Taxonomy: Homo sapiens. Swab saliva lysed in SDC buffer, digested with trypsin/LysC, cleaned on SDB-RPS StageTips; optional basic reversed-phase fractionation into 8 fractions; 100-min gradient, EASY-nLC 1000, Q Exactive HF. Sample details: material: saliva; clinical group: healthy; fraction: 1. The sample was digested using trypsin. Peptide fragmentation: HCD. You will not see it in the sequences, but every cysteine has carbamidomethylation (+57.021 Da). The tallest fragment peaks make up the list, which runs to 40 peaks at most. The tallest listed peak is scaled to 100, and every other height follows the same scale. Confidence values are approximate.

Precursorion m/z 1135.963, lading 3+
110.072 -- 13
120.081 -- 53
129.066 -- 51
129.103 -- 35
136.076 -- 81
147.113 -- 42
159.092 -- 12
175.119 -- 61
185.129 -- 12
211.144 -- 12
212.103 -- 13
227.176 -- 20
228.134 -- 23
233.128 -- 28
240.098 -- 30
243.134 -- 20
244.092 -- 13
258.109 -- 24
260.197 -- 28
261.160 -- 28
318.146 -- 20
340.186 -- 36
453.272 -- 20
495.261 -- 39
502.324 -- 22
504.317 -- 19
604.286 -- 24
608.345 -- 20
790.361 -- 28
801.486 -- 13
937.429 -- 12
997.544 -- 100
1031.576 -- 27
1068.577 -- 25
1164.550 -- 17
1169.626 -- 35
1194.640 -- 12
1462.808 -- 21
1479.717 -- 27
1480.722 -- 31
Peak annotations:
m/z 147.113: y(1) +K
m/z 260.197: y(2) +L
m/z 502.324: y(4) +EI
m/z 801.486: y(6) +WI
m/z 1031.576: y(8) +TE
m/z 261.160: b(2) +IF
m/z 495.261: b(4) +YA
m/z 608.345: b(5) +L
m/z 129.103: y(1)-H2O
m/z 340.186: internal PLE
m/z 453.272: internal LPLE
m/z 120.081: imm(F)
m/z 136.076: imm(Y)
m/z 159.092: imm(W)
What it could be:
1. IFYALVQYTLPLELINQQNLTEWIEILK: 0.90
Molecular formula: C163H253N35O44; Calculated monoisotopic mass: 3404.8636 Da; Source protein: Importin-7 (IPO7, O95373); Position in protein: 206-233; Taxon: Homo sapiens; Measured neutral mass: 3404.867 Da; Stretches of unproven order: I1-F2, Y3-A4, V6-L20, T21-E22, W23-I24, E25-I26